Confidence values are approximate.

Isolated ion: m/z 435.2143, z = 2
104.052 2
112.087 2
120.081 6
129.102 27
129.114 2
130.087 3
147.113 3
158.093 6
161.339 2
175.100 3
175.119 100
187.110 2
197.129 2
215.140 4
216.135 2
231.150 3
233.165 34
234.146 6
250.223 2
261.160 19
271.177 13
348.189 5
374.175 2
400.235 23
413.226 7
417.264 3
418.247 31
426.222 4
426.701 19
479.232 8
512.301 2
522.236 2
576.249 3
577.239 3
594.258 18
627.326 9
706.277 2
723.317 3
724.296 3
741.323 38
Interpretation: KFDMNSK
P(correct): 0.99
Modifications: none | Calculated mass: 868.4113 Da | Precursor error: +3.2 ppm | Backbone bonds with an ion: 6 of 6 | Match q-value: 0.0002 | Taxon: Methanococcus maripaludis | Residues the ladder does not order: none
Annotated peaks:
104.052  M immonium
120.081  F immonium
129.102  y1-H2O
130.087  y1-NH3
147.113  y1
216.135  y2-H2O
234.146  y2
348.189  y3
374.175  b3-NH3
426.701  p-NH3(2+)
479.232  y4
522.236  b4
576.249  y5-H2O
594.258  y5
723.317  b6
724.296  y6-NH3
741.323  y6

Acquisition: Organisms in this study: Nitratidesulfovibrio vulgaris str. Hildenborough and Methanococcus maripaludis S2. Recorded for this sample: treatment: monoculture; material: whole cells; medium: CCMA medium, anaerobic, 37 °C; time: stationary phase. The peptides result from digestion with trypsin. Fragment spectra were generated by HCD and measured on Orbitrap Exploris 480.